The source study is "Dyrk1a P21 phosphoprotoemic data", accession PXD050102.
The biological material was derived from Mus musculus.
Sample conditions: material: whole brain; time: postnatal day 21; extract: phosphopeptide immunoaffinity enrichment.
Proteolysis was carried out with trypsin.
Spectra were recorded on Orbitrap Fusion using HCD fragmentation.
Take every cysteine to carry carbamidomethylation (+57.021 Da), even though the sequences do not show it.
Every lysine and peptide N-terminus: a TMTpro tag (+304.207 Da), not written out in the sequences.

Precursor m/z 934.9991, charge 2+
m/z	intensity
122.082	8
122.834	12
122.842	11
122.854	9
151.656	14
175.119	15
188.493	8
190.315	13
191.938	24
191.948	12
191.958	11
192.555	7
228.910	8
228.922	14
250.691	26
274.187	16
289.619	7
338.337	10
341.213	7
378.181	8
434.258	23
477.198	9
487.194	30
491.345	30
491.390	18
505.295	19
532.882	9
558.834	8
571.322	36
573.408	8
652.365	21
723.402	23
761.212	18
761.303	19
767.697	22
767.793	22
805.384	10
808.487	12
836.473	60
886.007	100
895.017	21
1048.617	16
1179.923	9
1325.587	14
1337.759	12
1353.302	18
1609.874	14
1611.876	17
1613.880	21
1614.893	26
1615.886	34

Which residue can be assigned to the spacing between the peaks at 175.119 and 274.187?
Delta = 99.068; match: valine (V) (residue mass 99.068).

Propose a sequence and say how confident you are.
EAFAIVPVS(ph)PAEVR
Reliability: 0.99

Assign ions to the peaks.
{"y1": 175.119, "y2": 274.187, "b1": 434.258, "b2": 505.295, "y5": 571.322, "b3": 652.365, "b4": 723.402, "p-98(2+)": 886.007, "y10-98": 1048.617, "y13-98": 1337.759}

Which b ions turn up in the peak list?
b1, b2, b3 and b4.

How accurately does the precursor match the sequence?
Theoretical m/z = 934.9958, thus error = +3.6 ppm.

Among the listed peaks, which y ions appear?
y1, y2 and y5.

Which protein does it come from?
Inositol 1,4,5-trisphosphate-gated calcium channel ITPR1 (Itpr1, P11881), residues 428 to 441.